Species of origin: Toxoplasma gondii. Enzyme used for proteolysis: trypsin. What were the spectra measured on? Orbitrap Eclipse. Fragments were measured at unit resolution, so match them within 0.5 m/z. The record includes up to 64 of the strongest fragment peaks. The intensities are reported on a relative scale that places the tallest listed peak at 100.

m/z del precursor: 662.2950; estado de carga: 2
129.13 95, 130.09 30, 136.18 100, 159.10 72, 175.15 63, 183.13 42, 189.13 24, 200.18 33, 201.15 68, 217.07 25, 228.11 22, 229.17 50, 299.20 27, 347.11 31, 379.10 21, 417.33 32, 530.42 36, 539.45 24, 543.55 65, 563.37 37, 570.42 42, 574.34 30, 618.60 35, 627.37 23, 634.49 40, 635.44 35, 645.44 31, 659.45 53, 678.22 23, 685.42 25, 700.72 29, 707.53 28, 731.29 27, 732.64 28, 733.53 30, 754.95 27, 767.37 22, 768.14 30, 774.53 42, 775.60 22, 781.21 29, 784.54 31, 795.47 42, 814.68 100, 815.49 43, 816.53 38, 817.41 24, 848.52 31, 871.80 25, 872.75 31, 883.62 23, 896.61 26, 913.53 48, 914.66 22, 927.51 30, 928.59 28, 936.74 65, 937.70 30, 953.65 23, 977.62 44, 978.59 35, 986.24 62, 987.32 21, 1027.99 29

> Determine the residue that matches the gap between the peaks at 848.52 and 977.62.
The residue mass of glutamate (E) is 129.04, which matches the gap of 129.10.

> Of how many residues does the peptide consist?
Residues: 11.

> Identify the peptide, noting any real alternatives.
WC[Carbamidomethyl]EDVAAIGM[Oxidation]R
Posterior probability: 99%

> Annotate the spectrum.
y1 175.15 | y9 977.62 | y6 634.49 | y5 563.37 | y9 iso1 978.59 | y8 848.52 | b2 347.11 | y7 733.53 | y3 379.10

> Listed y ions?
y1, y3, y5, y6, y7, y8 and y9.

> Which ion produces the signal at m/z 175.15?
You are looking at y1 at m/z 175.15, which corresponds to the last residue (R), charge 1+.